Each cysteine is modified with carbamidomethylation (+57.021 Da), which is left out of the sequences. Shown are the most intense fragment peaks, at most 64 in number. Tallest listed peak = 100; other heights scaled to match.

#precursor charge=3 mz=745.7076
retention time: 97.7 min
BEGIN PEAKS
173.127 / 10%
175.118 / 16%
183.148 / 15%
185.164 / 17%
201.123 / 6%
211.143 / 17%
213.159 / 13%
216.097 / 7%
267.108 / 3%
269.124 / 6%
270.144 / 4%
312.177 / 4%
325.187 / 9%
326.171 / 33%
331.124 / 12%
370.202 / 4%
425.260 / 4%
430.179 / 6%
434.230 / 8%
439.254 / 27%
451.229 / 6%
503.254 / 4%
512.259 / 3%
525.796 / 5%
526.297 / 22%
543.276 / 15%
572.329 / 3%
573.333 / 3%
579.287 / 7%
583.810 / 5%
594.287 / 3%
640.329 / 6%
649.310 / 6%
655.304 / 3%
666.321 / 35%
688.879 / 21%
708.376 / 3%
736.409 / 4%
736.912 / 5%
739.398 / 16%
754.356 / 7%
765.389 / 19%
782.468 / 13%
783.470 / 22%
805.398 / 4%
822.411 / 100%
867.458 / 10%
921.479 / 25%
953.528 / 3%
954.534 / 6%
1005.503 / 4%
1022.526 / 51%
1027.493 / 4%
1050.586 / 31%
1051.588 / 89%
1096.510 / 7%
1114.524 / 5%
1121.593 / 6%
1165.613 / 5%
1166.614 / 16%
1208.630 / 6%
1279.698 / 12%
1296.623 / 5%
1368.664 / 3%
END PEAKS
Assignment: LVSQDPVQCSVTVGVSQFER (confidence 99%)
Modified residues: only the fixed ones | Calculated mass: 2234.1001 Da | Precursor error: +0.4 ppm | Explained intensity: 50% | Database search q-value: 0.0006 | Neutral mass: 2234.101 Da | Cleavage: one end was not made by the enzyme | Order not shown by the fragments: L1-V2, S3-D5, F18-E19
Assignments: y1+ 175.118, y3+ 451.229, y4+ 579.287, y5+ 666.321, y6+ 765.389, y7+ 822.411, y8+ 921.479, y9+ 1022.526, y10+ 1121.593, y11+ 1208.630, y12+ 1368.664, b2+ 213.159, b5+ 543.276, b6+ 640.329, b7+ 739.398, b8+ 867.458, b9+ 1027.493, b10+ 1114.524, y9-NH3+ 1005.503, y9-NH3++ 503.254, b10-H2O+ 1096.510, b12-H2O+ 1296.623, a2+ 185.164, int. VT-CO 173.127, int. VT 201.123, int. SQ 216.097, int. PVQ 325.187, int. SQD 331.124

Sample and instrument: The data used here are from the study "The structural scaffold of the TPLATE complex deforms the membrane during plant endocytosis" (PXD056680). The sample was obtained from Arabidopsis thaliana. The digesting enzyme was trypsin.